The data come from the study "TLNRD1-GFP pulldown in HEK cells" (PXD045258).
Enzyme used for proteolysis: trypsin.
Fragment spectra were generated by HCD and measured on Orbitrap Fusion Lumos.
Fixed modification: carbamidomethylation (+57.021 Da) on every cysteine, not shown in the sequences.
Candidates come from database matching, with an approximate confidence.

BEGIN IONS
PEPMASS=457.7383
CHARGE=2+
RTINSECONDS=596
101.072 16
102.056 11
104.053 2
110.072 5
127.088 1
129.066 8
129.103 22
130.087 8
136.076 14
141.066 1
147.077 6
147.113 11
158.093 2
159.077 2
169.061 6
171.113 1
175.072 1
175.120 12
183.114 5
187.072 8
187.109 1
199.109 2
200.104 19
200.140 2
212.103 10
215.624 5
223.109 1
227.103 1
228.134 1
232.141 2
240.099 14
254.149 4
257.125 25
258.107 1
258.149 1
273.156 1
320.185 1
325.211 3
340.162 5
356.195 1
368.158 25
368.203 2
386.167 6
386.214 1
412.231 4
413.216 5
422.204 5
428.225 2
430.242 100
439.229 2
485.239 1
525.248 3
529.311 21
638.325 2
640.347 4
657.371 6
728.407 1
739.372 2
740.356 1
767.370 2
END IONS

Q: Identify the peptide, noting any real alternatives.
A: EGAQVPTGR 99%

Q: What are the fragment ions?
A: y4 = 430.24 | GAQ internal = 257.13 | b4-H2O = 368.16 | y5 = 529.31 | AQ internal = 200.10 | Imm-Q = 101.07 | b3-H2O = 240.10 | y1 = 175.12 | a1 = 102.06 | b2 = 187.07 | GA internal = 129.07 | b4 = 386.17 | b2-H2O = 169.06 | y6 = 657.37 | y4-NH3 = 413.22 | y4++ = 215.62 | y6-NH3 = 640.35 | y4-H2O = 412.23 | a2 = 159.08 | y2 = 232.14 | y1-NH3 = 158.09 | QV-CO internal = 200.14 | PT internal = 199.11 | PT-CO internal = 171.11 | y7 = 728.41 | b3 = 258.11 | b8 = 740.36 | y7-NH3++ = 356.20 | QV internal = 228.13 | b5 = 485.24 | y6-H2O++ = 320.19